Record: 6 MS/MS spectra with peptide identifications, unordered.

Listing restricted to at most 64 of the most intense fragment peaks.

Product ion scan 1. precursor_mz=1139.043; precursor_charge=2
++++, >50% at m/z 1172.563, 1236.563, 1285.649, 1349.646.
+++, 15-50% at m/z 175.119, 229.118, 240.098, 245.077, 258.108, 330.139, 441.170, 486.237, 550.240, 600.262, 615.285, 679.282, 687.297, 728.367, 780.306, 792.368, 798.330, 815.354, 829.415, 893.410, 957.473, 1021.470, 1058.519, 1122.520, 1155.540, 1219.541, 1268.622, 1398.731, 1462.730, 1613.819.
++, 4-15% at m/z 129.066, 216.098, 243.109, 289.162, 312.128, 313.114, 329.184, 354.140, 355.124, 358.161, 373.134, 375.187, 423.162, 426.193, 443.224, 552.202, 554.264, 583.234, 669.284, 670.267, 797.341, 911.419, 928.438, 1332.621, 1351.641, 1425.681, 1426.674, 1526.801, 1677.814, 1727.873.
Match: LDEQNSQIINTQTIENM(+15.99)NR
Confidence: 99%
Fragment matches:
175.119  y1
216.098  int(SQ)
229.118  b2
240.098  int(EQ-H2O)
243.109  int(QN)
245.077  int(DE)
258.108  int(EQ)
289.162  y2
312.128  int(QNS-H2O)
329.184  int(SQI)
330.139  int(QNS)
355.124  int(DEQ-H2O)
358.161  b3
373.134  int(DEQ)
443.224  int(NSQI)
550.240  y4
583.234  b5-NH3
600.262  b5
615.285  y5-CH4SO
669.284  b6-H2O
670.267  b6-NH3
679.282  y5
687.297  b6
728.367  y6-CH4SO
792.368  y6
797.341  b7-H2O
798.330  b7-NH3
815.354  b7
829.415  y7-CH4SO
893.410  y7
911.419  b8-NH3
928.438  b8
957.473  y8-CH4SO
1021.470  y8
1058.519  y9-CH4SO
1122.520  y9
1172.563  y10-CH4SO
1219.541  y10-NH3
1236.563  y10
1285.649  y11-CH4SO
1332.621  y11-NH3
1349.646  y11
1398.731  y12-CH4SO
1462.730  y12
1526.801  y13-CH4SO
1613.819  y14-CH4SO
1677.814  y14
1727.873  y15-CH4SO

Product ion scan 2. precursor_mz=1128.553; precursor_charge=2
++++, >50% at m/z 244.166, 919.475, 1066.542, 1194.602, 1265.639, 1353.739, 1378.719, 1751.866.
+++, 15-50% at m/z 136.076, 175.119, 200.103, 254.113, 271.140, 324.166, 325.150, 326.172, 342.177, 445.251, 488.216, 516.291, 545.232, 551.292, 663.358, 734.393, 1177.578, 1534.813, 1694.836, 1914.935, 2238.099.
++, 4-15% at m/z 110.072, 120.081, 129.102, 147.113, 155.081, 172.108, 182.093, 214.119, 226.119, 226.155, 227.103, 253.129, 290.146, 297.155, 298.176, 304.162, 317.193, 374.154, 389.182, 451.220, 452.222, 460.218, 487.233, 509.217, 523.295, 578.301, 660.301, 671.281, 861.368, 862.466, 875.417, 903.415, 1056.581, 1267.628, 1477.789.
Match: QAAAYGC(+57.02)GVLAQFGGAAFAGAAAR
Confidence: 99%
Fragment matches:
120.081  immonium F
136.076  immonium Y
172.108  a2
175.119  y1
182.093  b2-H2O
200.103  b2
214.119  int(AAA)
253.129  b3-H2O
254.113  b3-NH3
271.140  b3
317.193  y3
324.166  b4-H2O
325.150  b4-NH3
342.177  b4
445.251  y5
487.233  b5-H2O
488.216  b5-NH3
516.291  y6
545.232  b6-NH3
663.358  y7
734.393  y8
919.475  y11
1066.542  y12
1177.578  y13-NH3
1194.602  y13
1265.639  y14
1378.719  y15
1477.789  y16
1534.813  y17
1694.836  y18
1751.866  y19
1914.935  y20

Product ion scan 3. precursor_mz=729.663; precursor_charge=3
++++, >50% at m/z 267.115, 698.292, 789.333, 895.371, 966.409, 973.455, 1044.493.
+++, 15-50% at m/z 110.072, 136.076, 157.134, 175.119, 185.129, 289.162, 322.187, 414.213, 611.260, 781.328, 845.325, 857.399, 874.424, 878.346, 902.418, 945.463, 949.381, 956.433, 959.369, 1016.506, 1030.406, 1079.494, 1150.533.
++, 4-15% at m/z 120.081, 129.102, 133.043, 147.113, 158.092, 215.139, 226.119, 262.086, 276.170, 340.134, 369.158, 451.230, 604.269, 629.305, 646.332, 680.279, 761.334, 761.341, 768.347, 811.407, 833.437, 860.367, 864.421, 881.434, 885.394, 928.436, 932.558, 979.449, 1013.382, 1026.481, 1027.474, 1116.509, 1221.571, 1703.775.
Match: YLHTNC(+57.02)LAAIANM(+15.99)SC(+57.02)EFR
Confidence: 99%
Fragment matches:
110.072  immonium H
120.081  immonium F
133.043  immonium C(cam)
136.076  immonium Y
157.134  int(LA-CO)
158.092  y1-NH3
175.119  y1
185.129  int(LA)
226.119  y3++
262.086  int(NM(+15.99))
322.187  y2
414.213  b3
451.230  y3
611.260  y4
629.305  b5
680.279  y5-H2O
698.292  y5
761.341  a6
781.328  y6-CH4SO
789.333  b6
845.325  y6
860.367  b15-NH3++
874.424  a7
885.394  b7-NH3
895.371  y7-CH4SO
902.418  b7
945.463  a8
956.433  b8-NH3
959.369  y7
966.409  y8-CH4SO
973.455  b8
1013.382  y8-NH3
1026.481  b9-H2O
1027.474  b9-NH3
1030.406  y8
1044.493  b9
1079.494  y9-CH4SO
1150.533  y10-CH4SO
1221.571  y11-CH4SO

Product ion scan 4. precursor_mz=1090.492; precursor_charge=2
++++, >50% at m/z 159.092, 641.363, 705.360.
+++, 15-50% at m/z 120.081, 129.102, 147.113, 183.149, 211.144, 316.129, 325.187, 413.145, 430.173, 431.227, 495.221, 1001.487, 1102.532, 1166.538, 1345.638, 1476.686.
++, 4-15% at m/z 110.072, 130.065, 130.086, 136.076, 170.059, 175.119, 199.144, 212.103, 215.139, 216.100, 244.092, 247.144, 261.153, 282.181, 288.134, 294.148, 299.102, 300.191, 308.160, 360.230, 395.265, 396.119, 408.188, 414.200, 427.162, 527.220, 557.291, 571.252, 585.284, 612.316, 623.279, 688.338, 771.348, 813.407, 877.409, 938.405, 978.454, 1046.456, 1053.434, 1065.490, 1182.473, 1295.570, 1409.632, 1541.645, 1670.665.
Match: WENPLMGWTSTGDPLSNM(+15.99)K
Confidence: 99%
Fragment matches:
129.102  y1-H2O
130.086  y1-NH3
147.113  y1
159.092  immonium W
183.149  int(PL-CO)
211.144  int(PL)
212.103  int(NP)
244.092  int(EN)
288.134  a2
294.148  y2
316.129  b2
325.187  int(NPL)
408.188  y3
413.145  b3-NH3
430.173  b3
431.227  y4-CH4SO
495.221  y4
527.220  b4
585.284  int(PLMGW)
623.279  b5-NH3
641.363  y6-CH4SO
688.338  y6-NH3
705.360  y6
771.348  b6
813.407  y8-CH4SO
877.409  y8
978.454  y9
1001.487  y10-CH4SO
1065.490  y10
1102.532  y11-CH4SO
1166.538  y11
1345.638  y13-CH4SO
1409.632  y13
1476.686  y14-CH4SO

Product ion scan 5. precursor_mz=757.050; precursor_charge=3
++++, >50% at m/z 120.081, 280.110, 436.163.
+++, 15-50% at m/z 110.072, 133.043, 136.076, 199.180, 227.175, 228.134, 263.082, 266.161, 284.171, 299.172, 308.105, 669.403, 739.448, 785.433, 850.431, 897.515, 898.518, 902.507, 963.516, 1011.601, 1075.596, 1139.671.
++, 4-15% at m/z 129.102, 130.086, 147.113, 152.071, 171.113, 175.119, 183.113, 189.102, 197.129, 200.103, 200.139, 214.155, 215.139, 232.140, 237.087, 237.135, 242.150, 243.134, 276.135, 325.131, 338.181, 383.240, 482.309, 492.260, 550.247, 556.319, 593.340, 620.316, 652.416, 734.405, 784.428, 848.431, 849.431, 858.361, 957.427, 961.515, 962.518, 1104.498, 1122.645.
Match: ILIENC(+57.02)TFDNFYSGIVVHK
Confidence: 90%
Fragment matches:
110.072  immonium H
120.081  immonium F
129.102  y1-H2O
130.086  y1-NH3
133.043  immonium C(cam)
136.076  immonium Y
147.113  y1
199.180  a2
227.175  b2
266.161  y2-H2O
284.171  y2
383.240  y3
482.309  y4
652.416  y6
739.448  y7
902.507  y8

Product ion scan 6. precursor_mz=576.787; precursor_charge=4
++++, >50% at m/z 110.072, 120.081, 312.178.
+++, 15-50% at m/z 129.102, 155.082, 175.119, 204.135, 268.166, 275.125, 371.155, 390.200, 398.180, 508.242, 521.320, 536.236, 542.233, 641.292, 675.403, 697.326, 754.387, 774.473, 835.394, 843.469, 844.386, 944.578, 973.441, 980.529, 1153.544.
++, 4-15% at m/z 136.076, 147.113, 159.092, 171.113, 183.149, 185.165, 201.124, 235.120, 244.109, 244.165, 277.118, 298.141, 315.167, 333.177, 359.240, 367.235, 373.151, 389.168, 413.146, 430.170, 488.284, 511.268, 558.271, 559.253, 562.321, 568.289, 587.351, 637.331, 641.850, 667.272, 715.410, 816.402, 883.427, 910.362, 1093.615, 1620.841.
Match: HHNFMQDLSTLHQQVEAIR
Confidence: 99%
Fragment matches:
110.072  immonium H
120.081  immonium F
175.119  y1
275.125  b2
359.240  y3
371.155  b3-H2O
389.168  b3
488.284  y4
508.242  a4
536.236  b4
587.351  y5
667.272  b5
715.410  y6
843.469  y7
910.362  b7
980.529  y8
1093.615  y9
1620.841  y14-NH3

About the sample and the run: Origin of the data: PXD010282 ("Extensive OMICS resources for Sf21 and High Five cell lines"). Organisms in this study: Spodoptera frugiperda and Trichoplusia ni. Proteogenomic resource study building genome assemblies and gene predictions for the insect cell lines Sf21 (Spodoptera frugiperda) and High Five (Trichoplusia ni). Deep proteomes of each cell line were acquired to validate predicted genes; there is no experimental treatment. Proteins were digested with trypsin. Fragment m/z values are singly charged equivalents where a charge could be assigned, and as recorded otherwise.